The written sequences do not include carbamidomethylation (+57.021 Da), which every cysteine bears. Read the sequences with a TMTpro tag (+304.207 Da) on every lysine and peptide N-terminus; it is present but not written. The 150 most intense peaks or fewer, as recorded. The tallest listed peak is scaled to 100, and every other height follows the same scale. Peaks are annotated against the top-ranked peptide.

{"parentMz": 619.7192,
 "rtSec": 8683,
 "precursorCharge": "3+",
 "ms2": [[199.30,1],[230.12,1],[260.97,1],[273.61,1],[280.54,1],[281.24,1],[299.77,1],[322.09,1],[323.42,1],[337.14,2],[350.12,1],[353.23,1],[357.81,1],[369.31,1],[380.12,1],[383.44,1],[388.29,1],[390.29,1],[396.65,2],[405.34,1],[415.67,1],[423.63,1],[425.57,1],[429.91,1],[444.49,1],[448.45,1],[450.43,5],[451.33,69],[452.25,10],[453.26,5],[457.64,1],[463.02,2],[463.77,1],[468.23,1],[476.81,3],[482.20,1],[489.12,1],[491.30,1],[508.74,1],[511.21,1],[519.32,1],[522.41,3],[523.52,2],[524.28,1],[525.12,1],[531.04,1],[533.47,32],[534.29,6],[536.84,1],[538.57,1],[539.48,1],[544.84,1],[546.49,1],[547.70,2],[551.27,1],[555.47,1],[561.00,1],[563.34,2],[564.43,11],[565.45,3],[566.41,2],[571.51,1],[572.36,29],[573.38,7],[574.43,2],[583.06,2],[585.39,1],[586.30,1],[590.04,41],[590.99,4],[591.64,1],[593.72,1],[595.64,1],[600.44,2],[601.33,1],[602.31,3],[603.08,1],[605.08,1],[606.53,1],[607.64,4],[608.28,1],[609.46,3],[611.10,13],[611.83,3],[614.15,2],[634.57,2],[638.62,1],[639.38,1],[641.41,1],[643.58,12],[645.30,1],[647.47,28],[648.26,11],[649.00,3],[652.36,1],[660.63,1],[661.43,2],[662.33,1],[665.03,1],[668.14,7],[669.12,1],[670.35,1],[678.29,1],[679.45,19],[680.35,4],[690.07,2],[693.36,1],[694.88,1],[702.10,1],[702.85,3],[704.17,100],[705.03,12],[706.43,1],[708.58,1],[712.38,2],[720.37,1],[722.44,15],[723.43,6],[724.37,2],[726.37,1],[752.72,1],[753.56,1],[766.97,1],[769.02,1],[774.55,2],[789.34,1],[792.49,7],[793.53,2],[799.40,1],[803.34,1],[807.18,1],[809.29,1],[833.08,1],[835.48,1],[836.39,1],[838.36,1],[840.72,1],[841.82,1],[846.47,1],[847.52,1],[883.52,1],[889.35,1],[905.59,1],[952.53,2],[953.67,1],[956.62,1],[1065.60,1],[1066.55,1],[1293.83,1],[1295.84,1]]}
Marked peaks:
451.33: y1+
452.25: y1+ 13C
476.81: b6++
533.47: b7++
564.43: y2+
565.45: y2+ 13C
572.36: b3+
573.38: b3+ 13C
590.04: b8++
643.58: y8++
647.47: b9++
661.43: y3-H2O+
662.33: y3-H2O+ 13C
679.45: y3+
680.35: y3+ 13C
704.17: b10++
792.49: y4+
793.53: y4+ 13C
952.53: b6+
953.67: b6+ 13C
Best hit: GPIPPWLLDIK
Confidence: confident
Mods: only the fixed ones
Elemental formula: C78[13C]14H147N15[15N]4O20
Calculated monoisotopic mass: 1856.1421 Da
Precursor error: -3.4 ppm
Explained intensity: 64%
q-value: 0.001
Protein: Centrosomal protein of 89 kDa (CEP89, Q96ST8)
Location: 354-364
Observed mass: 1856.136 Da
Residues whose order the peaks leave open: G1-I3, P4-W6

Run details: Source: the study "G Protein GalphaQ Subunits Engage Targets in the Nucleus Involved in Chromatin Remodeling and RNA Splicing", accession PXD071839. The origin of the sample is Homo sapiens. Sample conditions: strain: HEK293A; material: cells; extract: streptavidin pulldown of biotinylated proteins; multiplexed conditions: Galphaq(Q209L)-TurboID, Galphaq(wild type)-TurboID, TurboID-CaaX control. Digestion enzyme: trypsin. Fragmentation was carried out by CID, with Orbitrap Fusion as the instrument. Expect fragment mass errors of up to 0.5 m/z.